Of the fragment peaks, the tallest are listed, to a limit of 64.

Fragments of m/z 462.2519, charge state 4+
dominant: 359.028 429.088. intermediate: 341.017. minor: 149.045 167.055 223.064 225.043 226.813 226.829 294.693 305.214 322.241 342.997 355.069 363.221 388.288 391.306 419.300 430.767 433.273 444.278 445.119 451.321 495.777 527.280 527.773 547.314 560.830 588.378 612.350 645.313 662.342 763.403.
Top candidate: [+304.2071]-QNDLQAM[+15.9949]HHK[+304.2071] (confidence 0.90)
Calculated mass: 1844.9812 Da
Explained intensity: 13%
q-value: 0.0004
Observed mass: 1844.978 Da
Order not shown by the fragments: L4-M7
Annotation:
y1: 451.321
y2: 588.378
y2^2+: 294.693
y3^2+: 363.221
b1: 433.273
b2: 547.314
b3: 662.342
y6-NH3^2+: 527.773
b3-NH3: 645.313
cleaved tag: 305.214

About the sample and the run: The digestion used trypsin. The measurements were made on Orbitrap Fusion Lumos.